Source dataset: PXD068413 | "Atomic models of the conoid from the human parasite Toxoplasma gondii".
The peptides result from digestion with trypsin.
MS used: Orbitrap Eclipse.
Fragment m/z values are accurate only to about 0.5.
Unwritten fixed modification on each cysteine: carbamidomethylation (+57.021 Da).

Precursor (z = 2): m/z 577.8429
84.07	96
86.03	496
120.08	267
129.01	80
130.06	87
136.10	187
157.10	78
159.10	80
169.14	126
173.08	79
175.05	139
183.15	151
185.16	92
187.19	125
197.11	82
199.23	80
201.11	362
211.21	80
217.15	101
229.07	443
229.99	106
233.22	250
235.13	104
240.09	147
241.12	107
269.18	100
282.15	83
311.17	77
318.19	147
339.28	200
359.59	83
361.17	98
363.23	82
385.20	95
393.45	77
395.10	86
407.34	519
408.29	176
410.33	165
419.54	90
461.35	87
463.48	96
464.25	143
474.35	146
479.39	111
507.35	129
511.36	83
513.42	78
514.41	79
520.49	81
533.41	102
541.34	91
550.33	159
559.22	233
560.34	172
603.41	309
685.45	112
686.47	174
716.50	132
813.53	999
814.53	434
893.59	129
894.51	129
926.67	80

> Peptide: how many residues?
Peptide length = 10 residues.

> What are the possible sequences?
{"DLLPIESLVR": 0.99}

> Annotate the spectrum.
86.03	Imm-L/I
157.10	y1-H2O
175.05	y1
201.11	a2
211.21	b2-H2O
229.07	b2
407.34	y7++
474.35	y4
520.49	y9++
603.41	y5
716.50	y6
813.53	y7
814.53	y7 13C
926.67	y8

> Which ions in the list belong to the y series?
y1, y4, y5, y6, y7, y8 and y9.

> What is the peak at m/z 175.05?
mz=175.05; ion=y1; description=the last residue (R), charge 1+